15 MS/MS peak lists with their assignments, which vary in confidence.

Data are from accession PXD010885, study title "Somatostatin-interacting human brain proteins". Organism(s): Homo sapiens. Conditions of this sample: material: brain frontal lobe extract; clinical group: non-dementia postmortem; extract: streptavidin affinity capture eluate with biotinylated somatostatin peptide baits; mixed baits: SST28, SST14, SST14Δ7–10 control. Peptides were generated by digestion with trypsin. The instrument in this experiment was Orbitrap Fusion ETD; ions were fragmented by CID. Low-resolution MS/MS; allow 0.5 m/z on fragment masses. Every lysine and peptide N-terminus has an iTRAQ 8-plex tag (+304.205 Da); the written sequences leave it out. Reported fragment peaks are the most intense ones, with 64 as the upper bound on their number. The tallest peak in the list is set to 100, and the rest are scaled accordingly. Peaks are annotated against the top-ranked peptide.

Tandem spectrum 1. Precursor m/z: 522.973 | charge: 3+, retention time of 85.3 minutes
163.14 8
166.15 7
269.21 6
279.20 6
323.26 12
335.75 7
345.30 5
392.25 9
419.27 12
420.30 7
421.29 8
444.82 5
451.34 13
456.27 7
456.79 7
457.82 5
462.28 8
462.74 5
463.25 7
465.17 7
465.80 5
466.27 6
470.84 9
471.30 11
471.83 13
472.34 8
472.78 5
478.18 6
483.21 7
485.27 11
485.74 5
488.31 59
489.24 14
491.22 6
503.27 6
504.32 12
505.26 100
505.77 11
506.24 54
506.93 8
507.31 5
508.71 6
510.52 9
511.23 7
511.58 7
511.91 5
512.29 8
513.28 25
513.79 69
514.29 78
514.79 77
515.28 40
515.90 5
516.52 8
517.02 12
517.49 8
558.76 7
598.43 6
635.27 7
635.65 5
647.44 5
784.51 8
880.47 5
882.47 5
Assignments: 451.34 y1 +K; 598.43 y2 +F; 784.51 y4 +GE; 505.77 y6^2 +II; 392.25 b4^2; 485.27 b6^2 +GE; 558.76 b7^2 +F; 517.02 precursor-H2O^3
Proposed sequence: HDIIGEFK - possible, 55%

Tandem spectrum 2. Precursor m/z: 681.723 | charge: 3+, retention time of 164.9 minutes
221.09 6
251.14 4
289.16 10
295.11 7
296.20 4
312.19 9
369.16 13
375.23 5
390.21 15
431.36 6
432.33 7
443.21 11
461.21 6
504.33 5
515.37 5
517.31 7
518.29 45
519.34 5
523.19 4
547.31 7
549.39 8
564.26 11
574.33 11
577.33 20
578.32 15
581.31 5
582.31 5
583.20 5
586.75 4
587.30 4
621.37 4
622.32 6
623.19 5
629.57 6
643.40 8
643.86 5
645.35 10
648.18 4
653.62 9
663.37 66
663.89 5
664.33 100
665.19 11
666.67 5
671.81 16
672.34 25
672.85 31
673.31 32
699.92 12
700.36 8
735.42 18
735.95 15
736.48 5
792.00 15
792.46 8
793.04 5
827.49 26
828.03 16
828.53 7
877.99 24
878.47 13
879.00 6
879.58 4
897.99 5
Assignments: 289.16 y3 +GGR; 390.21 y4 +T; 461.21 y5 +A; 574.33 y6 +I; 645.35 y7 +A; 643.40 b9^2; 699.92 b10^2 +I; 735.42 b11^2 +A; 792.00 b12^2 +I; 827.49 b13^2 +A; 877.99 b14^2 +T; 443.21 y5-H2O
Proposed sequence: WVGGPEIELIAIATGGR - probable, 90%
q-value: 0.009

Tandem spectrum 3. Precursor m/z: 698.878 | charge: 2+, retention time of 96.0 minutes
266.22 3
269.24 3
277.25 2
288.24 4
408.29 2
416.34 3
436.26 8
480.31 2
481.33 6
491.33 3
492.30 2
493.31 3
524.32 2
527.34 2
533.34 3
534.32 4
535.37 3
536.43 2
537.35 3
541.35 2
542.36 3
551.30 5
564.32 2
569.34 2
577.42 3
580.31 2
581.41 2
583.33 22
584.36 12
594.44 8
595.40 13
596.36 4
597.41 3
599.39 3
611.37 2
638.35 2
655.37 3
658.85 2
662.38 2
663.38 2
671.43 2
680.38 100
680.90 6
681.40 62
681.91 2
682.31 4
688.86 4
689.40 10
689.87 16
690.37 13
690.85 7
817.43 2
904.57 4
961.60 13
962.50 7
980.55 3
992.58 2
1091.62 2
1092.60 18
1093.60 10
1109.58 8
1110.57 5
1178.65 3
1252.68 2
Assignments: 288.24 y2 +LR; 580.31 y4 +YE; 904.57 y7 +PNI; 961.60 y8 +G; 481.33 y8^2; 436.26 b1 +M; 493.31 b2 +G; 817.43 b5 +PNI; 980.55 b6 +Y; 1109.58 b7 +E; 1091.62 b7-H2O; 1092.60 b7-NH3; 408.29 a1; 689.87 precursor-H2O^2; 1093.60 b7-NH3 isotope; 1110.57 b7 isotope
Proposed sequence: MGPNIYELR - possible, 55%

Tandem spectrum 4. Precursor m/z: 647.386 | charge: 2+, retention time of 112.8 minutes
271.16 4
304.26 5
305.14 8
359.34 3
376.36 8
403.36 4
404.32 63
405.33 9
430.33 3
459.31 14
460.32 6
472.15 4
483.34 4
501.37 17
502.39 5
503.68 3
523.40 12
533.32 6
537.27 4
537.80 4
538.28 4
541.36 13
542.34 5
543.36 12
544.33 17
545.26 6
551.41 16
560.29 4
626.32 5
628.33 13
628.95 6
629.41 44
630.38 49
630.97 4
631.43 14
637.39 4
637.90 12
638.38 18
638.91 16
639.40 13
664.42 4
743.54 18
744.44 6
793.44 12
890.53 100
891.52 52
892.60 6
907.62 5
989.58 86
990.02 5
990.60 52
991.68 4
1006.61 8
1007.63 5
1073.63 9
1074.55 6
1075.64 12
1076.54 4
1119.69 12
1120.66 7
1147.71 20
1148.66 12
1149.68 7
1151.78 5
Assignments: 501.37 y4; 630.38 y5 +E; 743.54 y6 +L; 890.53 y7 +F; 404.32 b1 +V; 551.41 b2 +F; 664.42 b3 +L; 793.44 b4 +E; 907.62 b5 +N; 1006.61 b6 +V; 1119.69 b7 +I; 271.16 y2-NH3; 483.34 y4-H2O; 533.32 b2-H2O; 989.58 b6-NH3; 376.36 a1; 523.40 a2; 638.38 precursor-H2O^2; 405.33 b1 isotope; 502.39 y4 isotope; 744.44 y6 isotope; 891.52 y7 isotope; 1007.63 b6 isotope; 1120.66 b7 isotope
Proposed sequence: VFLENVIR - probable, 90%
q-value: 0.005

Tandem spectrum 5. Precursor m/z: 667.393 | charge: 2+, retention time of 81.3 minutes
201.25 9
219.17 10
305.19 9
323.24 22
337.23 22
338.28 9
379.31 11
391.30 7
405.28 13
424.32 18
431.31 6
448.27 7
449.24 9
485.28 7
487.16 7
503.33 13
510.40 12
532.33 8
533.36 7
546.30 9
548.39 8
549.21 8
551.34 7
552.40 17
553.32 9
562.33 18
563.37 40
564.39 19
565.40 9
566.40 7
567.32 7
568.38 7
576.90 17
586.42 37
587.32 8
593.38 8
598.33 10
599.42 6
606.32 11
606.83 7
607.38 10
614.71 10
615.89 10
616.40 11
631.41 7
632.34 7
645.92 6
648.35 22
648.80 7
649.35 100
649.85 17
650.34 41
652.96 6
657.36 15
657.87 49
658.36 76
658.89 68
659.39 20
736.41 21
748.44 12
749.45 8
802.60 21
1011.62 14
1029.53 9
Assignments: no ion series assigned
Proposed sequence: unassigned

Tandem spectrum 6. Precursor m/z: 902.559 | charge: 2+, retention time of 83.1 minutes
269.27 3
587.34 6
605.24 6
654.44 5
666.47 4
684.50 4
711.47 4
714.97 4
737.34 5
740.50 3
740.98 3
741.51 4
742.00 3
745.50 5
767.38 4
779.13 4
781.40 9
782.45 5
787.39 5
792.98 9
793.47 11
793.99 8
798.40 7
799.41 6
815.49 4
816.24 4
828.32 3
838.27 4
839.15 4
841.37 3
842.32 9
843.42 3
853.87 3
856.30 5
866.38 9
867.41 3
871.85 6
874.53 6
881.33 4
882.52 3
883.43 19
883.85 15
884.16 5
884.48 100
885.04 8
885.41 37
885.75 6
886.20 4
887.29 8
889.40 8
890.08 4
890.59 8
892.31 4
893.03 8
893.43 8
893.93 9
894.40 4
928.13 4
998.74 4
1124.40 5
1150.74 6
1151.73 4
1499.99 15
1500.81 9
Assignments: 883.43 y2 +KK; 1150.74 y5 +GPL; 714.97 y7^2 +FM; 654.44 b3 +AFM; 711.47 b4 +G; 866.38 y2-NH3; 867.41 y2-NH3 isotope; 1151.73 y5 isotope
Proposed sequence: AFMGPLKK - unlikely, 35%

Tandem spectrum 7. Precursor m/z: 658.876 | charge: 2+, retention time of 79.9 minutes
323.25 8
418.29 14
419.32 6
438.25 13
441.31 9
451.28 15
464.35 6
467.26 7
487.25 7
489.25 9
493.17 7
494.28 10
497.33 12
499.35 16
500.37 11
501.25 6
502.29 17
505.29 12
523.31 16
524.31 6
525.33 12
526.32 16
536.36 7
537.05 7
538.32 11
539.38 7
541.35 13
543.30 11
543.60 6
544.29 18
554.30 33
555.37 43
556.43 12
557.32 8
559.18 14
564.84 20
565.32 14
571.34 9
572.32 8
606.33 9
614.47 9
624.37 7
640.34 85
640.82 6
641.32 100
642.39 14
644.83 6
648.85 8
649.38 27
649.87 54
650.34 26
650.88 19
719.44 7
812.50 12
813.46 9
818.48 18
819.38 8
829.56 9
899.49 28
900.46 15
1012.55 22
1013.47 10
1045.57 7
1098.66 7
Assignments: 499.35 y4; 614.47 y5 +D; 812.50 y7 +PT; 899.49 y8 +S; 418.29 b1 +L; 505.29 b2 +S; 818.48 b5 +PTD; 1045.57 b7 +NL; 487.25 b2-H2O; 649.87 precursor-H2O^2; 819.38 b5 isotope; 900.46 y8 isotope
Proposed sequence: LSPTDNLPR - likely, 70%

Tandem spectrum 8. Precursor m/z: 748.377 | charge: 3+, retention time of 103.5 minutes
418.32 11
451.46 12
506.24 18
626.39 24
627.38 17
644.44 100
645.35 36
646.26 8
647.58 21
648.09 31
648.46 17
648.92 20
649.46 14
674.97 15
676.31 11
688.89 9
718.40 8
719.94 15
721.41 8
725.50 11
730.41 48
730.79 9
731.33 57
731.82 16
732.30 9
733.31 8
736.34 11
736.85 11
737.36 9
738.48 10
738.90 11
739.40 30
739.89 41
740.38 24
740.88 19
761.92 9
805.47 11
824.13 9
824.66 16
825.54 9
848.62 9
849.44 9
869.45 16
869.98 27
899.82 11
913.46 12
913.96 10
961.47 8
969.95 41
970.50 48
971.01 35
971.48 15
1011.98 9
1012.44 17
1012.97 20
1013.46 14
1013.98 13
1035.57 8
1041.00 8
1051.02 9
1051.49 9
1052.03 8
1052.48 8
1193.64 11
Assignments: no ion series assigned
Proposed sequence: not identified

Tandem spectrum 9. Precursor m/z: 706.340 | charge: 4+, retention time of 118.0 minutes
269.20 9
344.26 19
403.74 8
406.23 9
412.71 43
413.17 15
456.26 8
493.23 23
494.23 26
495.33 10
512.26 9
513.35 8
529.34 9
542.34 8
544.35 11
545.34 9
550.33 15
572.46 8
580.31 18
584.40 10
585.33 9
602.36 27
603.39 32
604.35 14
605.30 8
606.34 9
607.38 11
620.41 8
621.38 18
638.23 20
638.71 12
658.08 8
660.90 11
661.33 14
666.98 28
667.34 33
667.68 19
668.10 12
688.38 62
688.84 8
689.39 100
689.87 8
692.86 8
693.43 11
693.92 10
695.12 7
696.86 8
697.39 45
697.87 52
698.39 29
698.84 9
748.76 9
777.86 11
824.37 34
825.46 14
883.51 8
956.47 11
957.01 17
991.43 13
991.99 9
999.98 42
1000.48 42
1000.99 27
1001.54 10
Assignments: 406.23 y4; 493.23 y5 +S; 580.31 y6 +S; 456.26 y9^2 +SPF; 667.34 y18^3; 956.47 b14^2; 412.71 y8^2 or b5^2; 824.37 y8 or b5; 999.98 y18^2 or b15^2
Proposed sequence: AMTDTFTLQAHDQFSPFSSSSGR - probable, 90%
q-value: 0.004

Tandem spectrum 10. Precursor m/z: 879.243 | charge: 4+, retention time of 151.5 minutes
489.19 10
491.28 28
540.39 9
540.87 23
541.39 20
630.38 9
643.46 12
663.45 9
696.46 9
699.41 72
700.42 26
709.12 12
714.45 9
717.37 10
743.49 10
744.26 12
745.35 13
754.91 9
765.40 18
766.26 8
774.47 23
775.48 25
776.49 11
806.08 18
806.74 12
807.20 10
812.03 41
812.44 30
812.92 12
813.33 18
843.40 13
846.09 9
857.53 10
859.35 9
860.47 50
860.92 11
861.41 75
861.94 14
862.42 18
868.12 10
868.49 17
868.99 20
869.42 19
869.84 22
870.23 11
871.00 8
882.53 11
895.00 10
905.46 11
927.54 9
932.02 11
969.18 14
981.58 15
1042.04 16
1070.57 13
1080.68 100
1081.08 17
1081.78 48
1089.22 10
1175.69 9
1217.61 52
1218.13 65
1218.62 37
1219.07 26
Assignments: 489.19 y4; 699.41 y6 +PI; 812.44 y7 +I; 927.54 y8 +D; 1175.69 y10 +FT; 1218.13 y24^2; 643.46 b4; 882.53 b7 +PAA; 981.58 b8 +V; 1080.68 b9 +V; 895.00 b17^2; 1042.04 y20^2 or b20^2; 700.42 y6 isotope
Proposed sequence: VAPAPAAVVPPTGPGMAPVPTGVFTDIPISNIR - probable, 90%
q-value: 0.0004

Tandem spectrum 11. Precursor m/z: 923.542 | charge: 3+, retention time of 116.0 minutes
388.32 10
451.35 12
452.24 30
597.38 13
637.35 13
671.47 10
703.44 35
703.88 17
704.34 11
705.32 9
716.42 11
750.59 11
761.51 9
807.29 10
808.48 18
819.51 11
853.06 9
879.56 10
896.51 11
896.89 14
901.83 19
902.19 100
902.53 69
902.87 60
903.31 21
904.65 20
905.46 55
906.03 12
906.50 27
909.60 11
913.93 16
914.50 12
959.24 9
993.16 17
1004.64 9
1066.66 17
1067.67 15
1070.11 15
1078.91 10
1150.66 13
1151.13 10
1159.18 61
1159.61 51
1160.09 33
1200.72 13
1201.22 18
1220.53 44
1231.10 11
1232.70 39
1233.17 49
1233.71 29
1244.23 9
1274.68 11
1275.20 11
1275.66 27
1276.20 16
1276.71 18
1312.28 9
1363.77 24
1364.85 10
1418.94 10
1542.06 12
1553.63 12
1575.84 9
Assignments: 451.35 y1 +K; 637.35 y3 +SV; 750.59 y4 +L; 879.56 y5 +E; 1363.77 y9; 1575.84 y11 +PD; 1004.64 y12^2 +K; 1159.18 y15^2 +PVI; 452.24 b1 +M[+15.9949]; 761.51 b4 +PVI; 597.38 b5^2 +K; 703.44 b7^2 +PD; 1066.66 b13^2; 1364.85 y9 isotope
Proposed sequence: M[+15.9949]PVIKPDIANWELSVK - confident, 99%
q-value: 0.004

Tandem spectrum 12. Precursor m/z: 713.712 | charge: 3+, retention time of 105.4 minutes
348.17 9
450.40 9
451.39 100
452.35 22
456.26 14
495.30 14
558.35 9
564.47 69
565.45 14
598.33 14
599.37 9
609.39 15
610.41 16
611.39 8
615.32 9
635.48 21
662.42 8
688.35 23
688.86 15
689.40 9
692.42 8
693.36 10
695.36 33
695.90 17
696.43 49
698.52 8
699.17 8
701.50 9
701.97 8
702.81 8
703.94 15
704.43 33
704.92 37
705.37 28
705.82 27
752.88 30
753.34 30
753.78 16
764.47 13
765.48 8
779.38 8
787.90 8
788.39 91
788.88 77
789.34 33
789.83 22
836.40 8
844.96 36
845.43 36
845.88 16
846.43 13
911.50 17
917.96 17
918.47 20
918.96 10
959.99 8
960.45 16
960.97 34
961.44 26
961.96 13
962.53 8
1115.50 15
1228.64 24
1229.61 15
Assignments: 451.39 y1 +K; 564.47 y2 +I; 635.48 y3 +A; 764.47 y4 +E; 911.50 y5 +M[+15.9949]; 1115.50 b7; 558.35 b7^2; 1228.64 b8 +I; 688.35 b9^2 +M[+15.9949]; 753.34 b10^2 +E; 788.39 b11^2 +A; 844.96 b12^2 +I; 779.38 b11-H2O^2; 452.35 y1 isotope; 565.45 y2 isotope; 1229.61 b8 isotope
Proposed sequence: SYLNM[+15.9949]DAIM[+15.9949]EAIK - confident, 99%
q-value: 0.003

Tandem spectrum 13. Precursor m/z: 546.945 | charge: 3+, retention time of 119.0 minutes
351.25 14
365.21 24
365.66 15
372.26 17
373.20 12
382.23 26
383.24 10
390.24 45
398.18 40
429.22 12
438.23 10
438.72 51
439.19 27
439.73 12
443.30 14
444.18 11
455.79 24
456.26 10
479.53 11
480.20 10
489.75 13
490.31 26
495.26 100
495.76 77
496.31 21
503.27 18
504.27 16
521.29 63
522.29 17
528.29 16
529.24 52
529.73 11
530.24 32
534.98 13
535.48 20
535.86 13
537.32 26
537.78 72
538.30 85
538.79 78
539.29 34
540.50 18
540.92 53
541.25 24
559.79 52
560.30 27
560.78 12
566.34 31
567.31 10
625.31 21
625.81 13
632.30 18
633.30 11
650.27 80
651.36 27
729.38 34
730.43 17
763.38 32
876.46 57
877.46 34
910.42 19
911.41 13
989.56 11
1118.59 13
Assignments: 390.24 y3 +NTR; 521.29 y4 +M; 650.27 y5 +E; 763.38 y6 +L; 382.23 y6^2; 910.42 y7 +F; 455.79 y7^2; 537.32 y8^2 +Y; 566.34 b2 +NF; 729.38 b3 +Y; 876.46 b4 +F; 989.56 b5 +L; 495.26 b5^2; 1118.59 b6 +E; 559.79 b6^2; 625.31 b7^2 +M; 503.27 y4-H2O; 632.30 y5-H2O; 538.30 a2; 540.92 precursor-H2O^3; 522.29 y4 isotope; 567.31 b2 isotope; 651.36 y5 isotope; 730.43 b3 isotope; 877.46 b4 isotope; 911.41 y7 isotope
Proposed sequence: NFYFLEMNTR - confident, 99%
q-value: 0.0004

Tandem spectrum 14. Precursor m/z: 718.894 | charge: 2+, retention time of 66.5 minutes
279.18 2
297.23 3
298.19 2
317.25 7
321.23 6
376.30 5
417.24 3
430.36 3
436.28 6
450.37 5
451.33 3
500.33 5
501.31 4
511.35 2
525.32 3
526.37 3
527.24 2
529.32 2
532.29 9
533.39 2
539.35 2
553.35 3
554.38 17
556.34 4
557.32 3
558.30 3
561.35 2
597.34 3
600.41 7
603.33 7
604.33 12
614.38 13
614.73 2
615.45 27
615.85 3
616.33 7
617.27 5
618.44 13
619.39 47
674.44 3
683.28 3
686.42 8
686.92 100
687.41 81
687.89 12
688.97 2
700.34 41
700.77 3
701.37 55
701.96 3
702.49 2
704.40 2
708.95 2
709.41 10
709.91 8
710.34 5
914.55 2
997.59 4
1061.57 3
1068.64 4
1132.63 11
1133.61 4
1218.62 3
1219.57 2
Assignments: 430.36 y4; 529.32 y5 +V; 600.41 y6 +A; 914.55 y9 +GEQ; 376.30 b1 +A; 709.41 b4 +M[+15.9949]GE; 709.91 precursor-H2O^2
Proposed sequence: AM[+15.9949]GEQAVALAR - probable, 90%
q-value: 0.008

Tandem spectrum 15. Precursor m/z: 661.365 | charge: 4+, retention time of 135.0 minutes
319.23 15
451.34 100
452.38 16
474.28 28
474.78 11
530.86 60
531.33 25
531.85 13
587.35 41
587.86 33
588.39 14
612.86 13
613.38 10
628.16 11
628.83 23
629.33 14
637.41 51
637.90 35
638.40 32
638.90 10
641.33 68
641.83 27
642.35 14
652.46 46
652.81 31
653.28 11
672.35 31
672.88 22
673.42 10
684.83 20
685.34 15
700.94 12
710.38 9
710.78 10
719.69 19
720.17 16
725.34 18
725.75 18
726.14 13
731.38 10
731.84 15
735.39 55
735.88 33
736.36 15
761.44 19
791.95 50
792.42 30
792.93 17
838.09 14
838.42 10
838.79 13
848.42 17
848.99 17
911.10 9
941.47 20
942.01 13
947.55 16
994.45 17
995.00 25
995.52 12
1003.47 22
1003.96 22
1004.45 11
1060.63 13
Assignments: 451.34 y1 +K; 637.41 y2 +W; 641.33 y9^2; 684.83 y10^2 +S; 735.39 y11^2 +T; 791.95 y12^2 +L; 848.42 y13^2 +L; 941.47 y14^2 +W; 761.44 b4; 947.55 b5 +W; 1060.63 b6 +L; 911.10 b14^2; 1003.47 b16^2 +NA; 672.35 b9-H2O^2; 452.38 y1 isotope
Proposed sequence: INTQWLLTSGTTEANAWK - confident, 99%
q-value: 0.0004